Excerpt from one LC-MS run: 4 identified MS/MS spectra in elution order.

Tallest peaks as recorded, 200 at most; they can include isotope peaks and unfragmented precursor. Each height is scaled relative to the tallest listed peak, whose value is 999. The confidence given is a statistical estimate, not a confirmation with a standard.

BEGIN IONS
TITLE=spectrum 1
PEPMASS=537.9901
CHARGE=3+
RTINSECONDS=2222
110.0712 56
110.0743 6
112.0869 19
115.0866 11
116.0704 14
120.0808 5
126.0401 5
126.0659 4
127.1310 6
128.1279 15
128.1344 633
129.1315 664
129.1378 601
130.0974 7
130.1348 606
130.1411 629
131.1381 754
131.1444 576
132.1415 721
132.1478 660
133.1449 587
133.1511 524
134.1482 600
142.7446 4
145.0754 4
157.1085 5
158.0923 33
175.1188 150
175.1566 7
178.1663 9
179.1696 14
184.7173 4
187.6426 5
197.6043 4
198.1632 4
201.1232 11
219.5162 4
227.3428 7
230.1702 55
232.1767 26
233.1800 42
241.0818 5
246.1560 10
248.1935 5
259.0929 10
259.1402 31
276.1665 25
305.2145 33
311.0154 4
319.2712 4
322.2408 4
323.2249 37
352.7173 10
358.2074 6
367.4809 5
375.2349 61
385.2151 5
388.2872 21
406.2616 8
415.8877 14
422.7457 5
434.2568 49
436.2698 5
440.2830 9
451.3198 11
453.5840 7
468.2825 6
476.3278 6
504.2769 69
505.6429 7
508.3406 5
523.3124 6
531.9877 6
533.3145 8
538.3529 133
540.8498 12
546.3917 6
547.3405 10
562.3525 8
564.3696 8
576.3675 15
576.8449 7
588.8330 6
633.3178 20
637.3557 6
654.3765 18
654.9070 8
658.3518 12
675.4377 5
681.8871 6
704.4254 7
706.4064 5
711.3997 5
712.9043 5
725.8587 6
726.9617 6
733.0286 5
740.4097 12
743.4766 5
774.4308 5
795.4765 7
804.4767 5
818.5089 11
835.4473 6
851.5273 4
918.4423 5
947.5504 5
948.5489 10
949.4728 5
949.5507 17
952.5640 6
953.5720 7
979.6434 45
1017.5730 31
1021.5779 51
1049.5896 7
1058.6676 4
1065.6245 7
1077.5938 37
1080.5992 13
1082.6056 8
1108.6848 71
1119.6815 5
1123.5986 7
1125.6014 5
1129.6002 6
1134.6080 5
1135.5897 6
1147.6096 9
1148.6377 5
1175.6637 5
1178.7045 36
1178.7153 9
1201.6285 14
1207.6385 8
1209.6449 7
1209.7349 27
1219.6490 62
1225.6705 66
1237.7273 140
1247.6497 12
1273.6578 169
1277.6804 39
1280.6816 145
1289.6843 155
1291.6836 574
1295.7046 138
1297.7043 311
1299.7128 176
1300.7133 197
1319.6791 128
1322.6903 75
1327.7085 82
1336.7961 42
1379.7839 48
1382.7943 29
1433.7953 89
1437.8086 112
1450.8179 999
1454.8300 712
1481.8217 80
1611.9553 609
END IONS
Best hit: [+304.2071]-ELK[+304.2071]EEVTR
Estimated probability: 0.90
PTMs: a TMTpro tag on the N-terminus and a TMTpro tag on K3 | Calculated monoisotopic mass: 1610.9489 Da | Explained intensity: 62% | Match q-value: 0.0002 | Stretches of unproven order: none
Peak labels: 175.1188 -> y1, 276.1665 -> y2, 375.2349 -> y3, 504.2769 -> y4, 633.3178 -> y5, 1065.6245 -> y6, 533.3145 -> y6^2, 1178.7045 -> y7, 434.2568 -> b1, 547.3405 -> b2, 979.6434 -> b3, 1108.6848 -> b4, 1237.7273 -> b5, 1336.7961 -> b6, 157.1085 -> y1-H2O, 158.0923 -> y1-NH3, 259.1402 -> y2-NH3, 358.2074 -> y3-NH3, 406.2616 -> a1, 1209.7349 -> a5, 531.9877 -> p-H2O^3, 1611.9553 -> p, 112.0869 -> imm R-NH3, 305.2145 -> whole tag, 127.1310 -> reporter, 128.1279 -> reporter, 128.1344 -> reporter, 129.1315 -> reporter, 129.1378 -> reporter, 130.1348 -> reporter, 130.1411 -> reporter, 131.1381 -> reporter, 131.1444 -> reporter, 132.1415 -> reporter, 132.1478 -> reporter, 133.1449 -> reporter, 133.1511 -> reporter, 134.1482 -> reporter

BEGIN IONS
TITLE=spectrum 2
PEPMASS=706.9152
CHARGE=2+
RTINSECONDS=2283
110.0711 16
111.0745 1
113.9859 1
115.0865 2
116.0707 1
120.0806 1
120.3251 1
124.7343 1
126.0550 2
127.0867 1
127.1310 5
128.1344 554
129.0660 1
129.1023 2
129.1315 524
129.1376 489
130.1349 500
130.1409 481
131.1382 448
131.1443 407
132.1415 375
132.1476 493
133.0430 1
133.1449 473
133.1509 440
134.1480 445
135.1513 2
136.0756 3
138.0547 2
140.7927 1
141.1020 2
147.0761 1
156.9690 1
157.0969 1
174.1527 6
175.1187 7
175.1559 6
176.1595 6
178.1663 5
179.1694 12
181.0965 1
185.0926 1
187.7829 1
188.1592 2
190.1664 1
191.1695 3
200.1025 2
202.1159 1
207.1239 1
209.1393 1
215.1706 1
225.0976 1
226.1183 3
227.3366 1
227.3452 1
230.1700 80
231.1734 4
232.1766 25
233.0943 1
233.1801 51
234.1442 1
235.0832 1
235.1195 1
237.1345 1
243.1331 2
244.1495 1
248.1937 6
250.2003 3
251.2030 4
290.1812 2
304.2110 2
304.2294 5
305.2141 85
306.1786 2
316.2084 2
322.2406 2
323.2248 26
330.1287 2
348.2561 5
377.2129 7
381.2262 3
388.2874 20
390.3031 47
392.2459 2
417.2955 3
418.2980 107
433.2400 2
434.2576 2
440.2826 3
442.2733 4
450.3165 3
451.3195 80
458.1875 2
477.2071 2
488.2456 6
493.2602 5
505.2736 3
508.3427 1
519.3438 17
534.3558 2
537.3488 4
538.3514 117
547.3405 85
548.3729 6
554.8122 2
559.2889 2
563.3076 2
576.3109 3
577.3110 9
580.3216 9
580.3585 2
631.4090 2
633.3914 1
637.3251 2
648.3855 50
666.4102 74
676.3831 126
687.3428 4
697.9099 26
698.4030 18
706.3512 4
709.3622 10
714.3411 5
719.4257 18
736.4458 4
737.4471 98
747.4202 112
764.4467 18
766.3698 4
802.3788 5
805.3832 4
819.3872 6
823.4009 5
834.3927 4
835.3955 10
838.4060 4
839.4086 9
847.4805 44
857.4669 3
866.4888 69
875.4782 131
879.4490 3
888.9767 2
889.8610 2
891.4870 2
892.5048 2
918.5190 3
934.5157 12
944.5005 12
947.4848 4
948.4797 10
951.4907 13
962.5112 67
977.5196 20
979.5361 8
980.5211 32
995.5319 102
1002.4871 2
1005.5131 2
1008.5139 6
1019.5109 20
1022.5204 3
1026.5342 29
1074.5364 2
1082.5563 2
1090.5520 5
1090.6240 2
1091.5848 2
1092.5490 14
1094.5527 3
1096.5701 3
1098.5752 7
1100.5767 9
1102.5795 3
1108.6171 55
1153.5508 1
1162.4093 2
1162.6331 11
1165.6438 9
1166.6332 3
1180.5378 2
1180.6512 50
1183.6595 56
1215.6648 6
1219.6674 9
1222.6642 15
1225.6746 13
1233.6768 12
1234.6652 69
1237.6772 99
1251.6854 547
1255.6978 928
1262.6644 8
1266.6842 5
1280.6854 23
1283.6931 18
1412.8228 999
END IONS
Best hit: [+304.2071]-LEEAQSK[+304.2071]
Estimated probability: 0.99
PTMs: a TMTpro tag on the N-terminus and a TMTpro tag on K7 | Calculated monoisotopic mass: 1411.8168 Da | Explained intensity: 75% | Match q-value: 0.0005 | Stretches of unproven order: none
Peak labels: 451.3195 -> y1, 538.3514 -> y2, 666.4102 -> y3, 737.4471 -> y4, 866.4888 -> y5, 995.5319 -> y6, 418.2980 -> b1, 547.3405 -> b2, 676.3831 -> b3, 747.4202 -> b4, 875.4782 -> b5, 962.5112 -> b6, 977.5196 -> y6-H2O, 857.4669 -> b5-H2O, 944.5005 -> b6-H2O, 390.3031 -> a1, 519.3438 -> a2, 648.3855 -> a3, 719.4257 -> a4, 847.4805 -> a5, 934.5157 -> a6, 697.9099 -> p-H2O^2, 698.4030 -> p-NH3^2, 1412.8228 -> p, 330.1287 -> internal-EEA, 458.1875 -> internal-EEAQ, 305.2141 -> whole tag, 127.1310 -> reporter, 128.1344 -> reporter, 129.1315 -> reporter, 129.1376 -> reporter, 130.1349 -> reporter, 130.1409 -> reporter, 131.1382 -> reporter, 131.1443 -> reporter, 132.1415 -> reporter, 132.1476 -> reporter, 133.1449 -> reporter, 133.1509 -> reporter, 134.1480 -> reporter, 135.1513 -> reporter

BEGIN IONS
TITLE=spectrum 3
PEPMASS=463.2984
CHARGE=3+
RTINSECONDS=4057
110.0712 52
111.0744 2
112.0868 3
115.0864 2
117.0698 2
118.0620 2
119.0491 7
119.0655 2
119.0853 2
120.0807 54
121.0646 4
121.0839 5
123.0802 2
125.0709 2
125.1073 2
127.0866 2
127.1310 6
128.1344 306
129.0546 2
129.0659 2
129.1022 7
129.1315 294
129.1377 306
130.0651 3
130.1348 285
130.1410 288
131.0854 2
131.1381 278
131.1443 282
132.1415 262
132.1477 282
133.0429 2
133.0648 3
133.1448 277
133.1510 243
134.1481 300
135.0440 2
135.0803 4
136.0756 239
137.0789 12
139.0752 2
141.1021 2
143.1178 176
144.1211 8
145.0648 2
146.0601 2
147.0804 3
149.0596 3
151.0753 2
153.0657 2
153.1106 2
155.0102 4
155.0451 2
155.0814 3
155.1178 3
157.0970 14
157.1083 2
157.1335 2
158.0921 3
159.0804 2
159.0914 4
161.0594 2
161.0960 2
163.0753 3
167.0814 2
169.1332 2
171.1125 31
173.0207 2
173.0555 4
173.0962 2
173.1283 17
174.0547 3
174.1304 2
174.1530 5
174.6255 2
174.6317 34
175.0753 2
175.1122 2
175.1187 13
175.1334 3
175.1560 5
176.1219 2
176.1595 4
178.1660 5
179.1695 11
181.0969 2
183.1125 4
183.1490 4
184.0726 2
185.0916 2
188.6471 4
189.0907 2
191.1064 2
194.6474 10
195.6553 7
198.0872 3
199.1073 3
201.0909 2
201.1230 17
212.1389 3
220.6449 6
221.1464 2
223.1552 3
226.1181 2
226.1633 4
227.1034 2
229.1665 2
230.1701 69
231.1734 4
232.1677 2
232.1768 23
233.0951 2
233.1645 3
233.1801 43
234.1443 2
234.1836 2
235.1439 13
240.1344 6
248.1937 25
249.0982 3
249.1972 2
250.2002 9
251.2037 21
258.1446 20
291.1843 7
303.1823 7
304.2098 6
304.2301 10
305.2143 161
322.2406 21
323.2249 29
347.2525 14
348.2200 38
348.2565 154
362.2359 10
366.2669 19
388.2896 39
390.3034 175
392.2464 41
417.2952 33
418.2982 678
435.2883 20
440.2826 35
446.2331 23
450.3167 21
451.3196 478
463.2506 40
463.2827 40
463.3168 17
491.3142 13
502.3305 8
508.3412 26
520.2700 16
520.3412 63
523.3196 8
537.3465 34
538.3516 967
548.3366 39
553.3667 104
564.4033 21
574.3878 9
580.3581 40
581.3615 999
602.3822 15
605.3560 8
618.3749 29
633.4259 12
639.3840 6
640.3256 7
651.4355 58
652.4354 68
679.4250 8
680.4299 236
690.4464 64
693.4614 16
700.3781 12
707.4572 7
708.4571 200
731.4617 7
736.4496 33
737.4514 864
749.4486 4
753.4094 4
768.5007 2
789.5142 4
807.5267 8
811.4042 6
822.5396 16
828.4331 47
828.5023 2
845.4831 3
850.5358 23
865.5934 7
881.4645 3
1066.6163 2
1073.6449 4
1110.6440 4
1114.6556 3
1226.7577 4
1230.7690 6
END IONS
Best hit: [+304.2071]-IYVGLSK[+304.2071]
Estimated probability: 0.99
PTMs: a TMTpro tag on the N-terminus and a TMTpro tag on K7 | Calculated monoisotopic mass: 1386.8732 Da | Explained intensity: 84% | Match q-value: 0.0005 | Stretches of unproven order: none
Peak labels: 451.3196 -> y1, 226.1633 -> y1^2, 538.3516 -> y2, 651.4355 -> y3, 708.4571 -> y4, 807.5267 -> y5, 418.2982 -> b1, 581.3615 -> b2, 680.4299 -> b3, 737.4514 -> b4, 850.5358 -> b5, 520.3412 -> y2-H2O, 633.4259 -> y3-H2O, 690.4464 -> y4-H2O, 789.5142 -> y5-H2O, 390.3034 -> a1, 553.3667 -> a2, 652.4354 -> a3, 822.5396 -> a5, 129.1022 -> internal-VG-CO, 143.1178 -> internal-GL-CO, 157.0970 -> internal-VG, 171.1125 -> internal-GL, 173.1283 -> internal-LS-CO, 183.1125 -> internal-LS-H2O, 201.1230 -> internal-LS, 240.1344 -> internal-GLS-H2O, 258.1446 -> internal-GLS, 136.0756 -> imm Y, 305.2143 -> whole tag, 127.1310 -> reporter, 128.1344 -> reporter, 129.1315 -> reporter, 129.1377 -> reporter, 130.1348 -> reporter, 130.1410 -> reporter, 131.1381 -> reporter, 131.1443 -> reporter, 132.1415 -> reporter, 132.1477 -> reporter, 133.1448 -> reporter, 133.1510 -> reporter, 134.1481 -> reporter, 137.0789 -> imm Y 13C, 144.1211 -> internal-GL-CO 13C, 174.1304 -> internal-LS-CO 13C

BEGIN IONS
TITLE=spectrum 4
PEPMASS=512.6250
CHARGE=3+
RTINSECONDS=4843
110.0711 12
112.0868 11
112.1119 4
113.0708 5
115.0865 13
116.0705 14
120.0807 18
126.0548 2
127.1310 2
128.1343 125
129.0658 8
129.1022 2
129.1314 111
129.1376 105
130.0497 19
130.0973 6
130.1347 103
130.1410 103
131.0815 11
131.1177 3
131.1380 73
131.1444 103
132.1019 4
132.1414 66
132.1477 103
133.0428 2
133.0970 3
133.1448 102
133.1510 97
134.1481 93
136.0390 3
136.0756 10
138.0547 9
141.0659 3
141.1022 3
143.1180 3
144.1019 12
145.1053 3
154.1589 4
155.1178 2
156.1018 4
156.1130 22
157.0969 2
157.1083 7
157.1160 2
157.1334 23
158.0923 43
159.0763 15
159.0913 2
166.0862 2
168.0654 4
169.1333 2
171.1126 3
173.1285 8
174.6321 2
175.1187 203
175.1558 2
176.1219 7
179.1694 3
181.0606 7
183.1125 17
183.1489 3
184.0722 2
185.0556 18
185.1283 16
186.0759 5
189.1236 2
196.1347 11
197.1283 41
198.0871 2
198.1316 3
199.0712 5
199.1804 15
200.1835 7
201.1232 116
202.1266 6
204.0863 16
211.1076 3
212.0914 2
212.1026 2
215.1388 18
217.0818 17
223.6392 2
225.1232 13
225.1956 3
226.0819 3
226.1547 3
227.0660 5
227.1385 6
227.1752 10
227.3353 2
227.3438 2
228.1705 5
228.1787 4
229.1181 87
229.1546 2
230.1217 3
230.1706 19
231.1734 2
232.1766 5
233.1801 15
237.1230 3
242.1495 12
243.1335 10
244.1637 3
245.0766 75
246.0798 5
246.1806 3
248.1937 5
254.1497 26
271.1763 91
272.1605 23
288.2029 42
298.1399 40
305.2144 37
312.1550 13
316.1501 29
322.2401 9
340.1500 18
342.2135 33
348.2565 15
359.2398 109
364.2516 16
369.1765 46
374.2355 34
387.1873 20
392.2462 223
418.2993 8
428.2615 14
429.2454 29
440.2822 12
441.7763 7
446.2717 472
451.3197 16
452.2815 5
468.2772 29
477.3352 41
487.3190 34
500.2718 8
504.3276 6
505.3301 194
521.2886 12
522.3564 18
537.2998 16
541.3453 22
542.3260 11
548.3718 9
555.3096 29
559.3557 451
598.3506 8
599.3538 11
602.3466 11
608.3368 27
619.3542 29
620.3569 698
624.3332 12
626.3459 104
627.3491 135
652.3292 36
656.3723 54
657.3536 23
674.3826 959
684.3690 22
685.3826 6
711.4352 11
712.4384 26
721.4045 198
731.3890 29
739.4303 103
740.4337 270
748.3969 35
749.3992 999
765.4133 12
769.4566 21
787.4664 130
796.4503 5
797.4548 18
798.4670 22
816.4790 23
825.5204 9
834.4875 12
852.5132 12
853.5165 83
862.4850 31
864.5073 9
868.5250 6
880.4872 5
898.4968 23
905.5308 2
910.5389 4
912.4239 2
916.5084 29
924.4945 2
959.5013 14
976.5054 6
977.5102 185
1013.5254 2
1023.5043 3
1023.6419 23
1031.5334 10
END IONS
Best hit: [+304.2071]-SLDEIDLSALR
Estimated probability: 0.99
PTMs: a TMTpro tag on the N-terminus | Calculated monoisotopic mass: 1534.8527 Da | Explained intensity: 80% | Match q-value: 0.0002 | Stretches of unproven order: none
Peak labels: 175.1187 -> y1, 288.2029 -> y2, 359.2398 -> y3, 446.2717 -> y4, 223.6392 -> y4^2, 559.3557 -> y5, 674.3826 -> y6, 787.4664 -> y7, 916.5084 -> y8, 1031.5334 -> y9, 392.2462 -> b1, 505.3301 -> b2, 620.3569 -> b3, 749.3992 -> b4, 862.4850 -> b5, 977.5102 -> b6, 157.1083 -> y1-H2O, 158.0923 -> y1-NH3, 271.1763 -> y2-NH3, 342.2135 -> y3-NH3, 428.2615 -> y4-H2O, 429.2454 -> y4-NH3, 541.3453 -> y5-H2O, 542.3260 -> y5-NH3, 656.3723 -> y6-H2O, 657.3536 -> y6-NH3, 769.4566 -> y7-H2O, 898.4968 -> y8-H2O, 1013.5254 -> y9-H2O, 487.3190 -> b2-H2O, 602.3466 -> b3-H2O, 731.3890 -> b4-H2O, 959.5013 -> b6-H2O, 364.2516 -> a1, 477.3352 -> a2, 721.4045 -> a4, 834.4875 -> a5, 131.0815 -> internal-SA-CO, 141.0659 -> internal-SA-H2O, 157.1334 -> internal-AL-CO, 159.0763 -> internal-SA, 173.1285 -> internal-LS-CO, 183.1125 -> internal-LS-H2O, 185.1283 -> internal-AL, 201.1232 -> internal-LS, 215.1388 -> internal-EI-CO, 217.0818 -> internal-DE-CO, 225.1232 -> internal-EI-H2O, 227.0660 -> internal-DE-H2O, 229.1181 -> internal-LD, 243.1335 -> internal-EI, 245.0766 -> internal-DE, 254.1497 -> internal-LSA-H2O, 272.1605 -> internal-LSA, 298.1399 -> internal-DLS-H2O, 316.1501 -> internal-DLS, 387.1873 -> internal-DLSA, 112.0868 -> imm R-NH3, 305.2144 -> whole tag, 127.1310 -> reporter, 128.1343 -> reporter, 129.1314 -> reporter, 129.1376 -> reporter, 130.1347 -> reporter, 130.1410 -> reporter, 131.1380 -> reporter, 131.1444 -> reporter, 132.1414 -> reporter, 132.1477 -> reporter, 133.1448 -> reporter, 133.1510 -> reporter, 134.1481 -> reporter, 176.1219 -> y1 13C, 202.1266 -> internal-LS 13C, 230.1217 -> internal-LD 13C, 246.0798 -> internal-DE 13C

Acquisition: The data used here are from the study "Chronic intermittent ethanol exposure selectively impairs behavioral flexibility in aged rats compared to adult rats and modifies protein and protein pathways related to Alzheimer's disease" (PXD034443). The biological material was derived from Rattus norvegicus. Young adult (8 weeks) and aged (70 weeks) rats received ethanol or water by gavage every other day ten times, then were tested for spatial memory and behavioral flexibility. Hippocampal proteomes and phosphoproteomes were compared between ethanol- and water-treated rats within each age group using TMTpro multiplexing, with one plex per age group fractionated into many runs. Recorded for this sample: material: hippocampus; time: aged (70 weeks old at start); tmt mix: ethanol gavage and water gavage rats; fraction: 21. The protease here was trypsin. MS used: Q Exactive HF.